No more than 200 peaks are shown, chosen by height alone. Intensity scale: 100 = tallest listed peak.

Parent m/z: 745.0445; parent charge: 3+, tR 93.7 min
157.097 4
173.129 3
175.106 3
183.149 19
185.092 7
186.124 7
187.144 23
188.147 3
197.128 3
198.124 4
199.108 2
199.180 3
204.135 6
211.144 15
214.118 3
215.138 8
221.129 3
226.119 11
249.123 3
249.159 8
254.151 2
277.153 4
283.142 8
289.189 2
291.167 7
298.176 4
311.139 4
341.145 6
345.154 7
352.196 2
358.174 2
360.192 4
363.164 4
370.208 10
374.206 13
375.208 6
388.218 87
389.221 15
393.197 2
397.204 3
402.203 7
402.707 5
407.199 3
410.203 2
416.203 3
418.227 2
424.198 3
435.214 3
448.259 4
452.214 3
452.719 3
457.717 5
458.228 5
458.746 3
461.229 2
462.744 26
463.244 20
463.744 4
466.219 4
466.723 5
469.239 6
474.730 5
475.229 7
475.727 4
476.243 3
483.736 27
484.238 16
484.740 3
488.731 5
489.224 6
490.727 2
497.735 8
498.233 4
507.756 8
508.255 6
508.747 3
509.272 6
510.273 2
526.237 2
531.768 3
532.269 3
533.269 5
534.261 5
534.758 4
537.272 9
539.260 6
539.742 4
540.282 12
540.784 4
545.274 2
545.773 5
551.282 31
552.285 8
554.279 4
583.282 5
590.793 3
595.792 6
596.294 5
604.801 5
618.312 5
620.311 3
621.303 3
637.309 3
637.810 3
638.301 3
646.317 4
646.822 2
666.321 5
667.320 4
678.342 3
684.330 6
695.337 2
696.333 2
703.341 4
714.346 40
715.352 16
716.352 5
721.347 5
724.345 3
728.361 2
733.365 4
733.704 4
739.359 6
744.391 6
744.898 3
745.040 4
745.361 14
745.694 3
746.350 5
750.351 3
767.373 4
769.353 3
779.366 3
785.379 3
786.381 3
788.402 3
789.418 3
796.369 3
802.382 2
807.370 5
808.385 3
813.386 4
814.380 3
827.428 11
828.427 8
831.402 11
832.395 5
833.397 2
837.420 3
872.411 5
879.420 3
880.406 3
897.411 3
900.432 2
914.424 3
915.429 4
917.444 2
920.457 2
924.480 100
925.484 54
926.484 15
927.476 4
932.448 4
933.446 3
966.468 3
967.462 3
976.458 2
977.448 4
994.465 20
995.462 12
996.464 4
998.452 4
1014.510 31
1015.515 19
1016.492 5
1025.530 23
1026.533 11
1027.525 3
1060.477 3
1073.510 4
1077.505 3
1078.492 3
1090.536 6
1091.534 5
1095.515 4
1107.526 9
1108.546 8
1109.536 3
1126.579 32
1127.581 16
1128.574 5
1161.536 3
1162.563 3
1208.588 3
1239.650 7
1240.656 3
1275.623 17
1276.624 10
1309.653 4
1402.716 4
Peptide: PQDKNTFYITTPIYYPSGK
Chance of being right: 0.99
Molecular formula: C105H153N23O31
Theoretical neutral mass: 2232.1103 Da
Error: +0.6 ppm
Share of listed intensity explained: 60%
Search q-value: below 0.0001
Source protein: Methionine--tRNA ligase (metG, A0ABM5M3D2)
Position in protein: 2-20
Organism: Bacillus atrophaeus
Precursor neutral mass: 2232.112 Da
Stretches of unproven order: P1-Q2, G18-K19
Labelled peaks:
y2: 204.14
y3: 291.17
y4: 388.22
y5: 551.28
y6: 714.35
y7: 827.43
y8: 924.48
y8²⁺: 462.74
y9: 1025.53
y10: 1126.58
y11: 1239.65
y12: 1402.72
b2: 226.12
b3: 341.15
b4: 469.24
b5: 583.28
b6: 684.33
b7: 831.40
b7²⁺: 416.20
b8: 994.47
b8²⁺: 497.74
b9²⁺: 554.28
b10: 1208.59
b10²⁺: 604.80
b11: 1309.65
y2-H2O: 186.12
y4-H2O: 370.21
y5-H2O: 533.27
y5-NH3: 534.26
b4-NH3: 452.21
b5-H2O²⁺: 283.14
b6-H2O: 666.32
b7-H2O: 813.39
b7-H2O²⁺: 407.20
b8-H2O: 976.46
b8-H2O²⁺: 488.73
b8-NH3²⁺: 489.22
b9-H2O²⁺: 545.27
b10-H2O²⁺: 595.79
b11-H2O²⁺: 646.32
b12-NH3²⁺: 695.34
a2: 198.12
a8: 966.47
prec-NH3³⁺: 739.36
prec³⁺: 745.04
int. PS-CO: 157.10
int. PI-CO: 183.15
int. PS: 185.09
int. TP: 199.11
int. PI: 211.14
int. TF-CO: 221.13
int. TF: 249.12
int. YI-CO: 249.16
int. YI: 277.15
int. FY: 311.14
int. NTF-H2O: 345.15
int. DKN: 358.17
int. NTF: 363.16
int. PIY: 374.21
int. PIYY: 537.27
int. PIY+i: 375.21
y4+i: 389.22
y8²⁺+i: 463.24
y8²⁺+2i: 463.74
b8²⁺+i: 498.23
y5+i: 552.29
b10-H2O²⁺+i: 596.29
b11-H2O²⁺+i: 646.82
b6-H2O+i: 667.32
y6+i: 715.35
y6+2i: 716.35
y7+i: 828.43
y8+i: 925.48
y8+2i: 926.48
b8+i: 995.46
b8+2i: 996.46
y9+i: 1026.53
y10+i: 1127.58
y11+i: 1240.66
Further peaks fit a co-eluting peptide: TIGGFPEAVAEAAEK (2+), giving b2 215.14, y4 418.23, y6 618.31, y10 1014.51, y13 1275.62

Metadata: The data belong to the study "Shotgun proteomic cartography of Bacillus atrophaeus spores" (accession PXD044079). Species: Bacillus atrophaeus ATCC 9372. Experimental condition: strain: ATCC 9372; material: spores; extract: SDS-PAGE single band, trypsin digest. The peptides result from digestion with trypsin. Measurements were performed with Q Exactive HF as the instrument.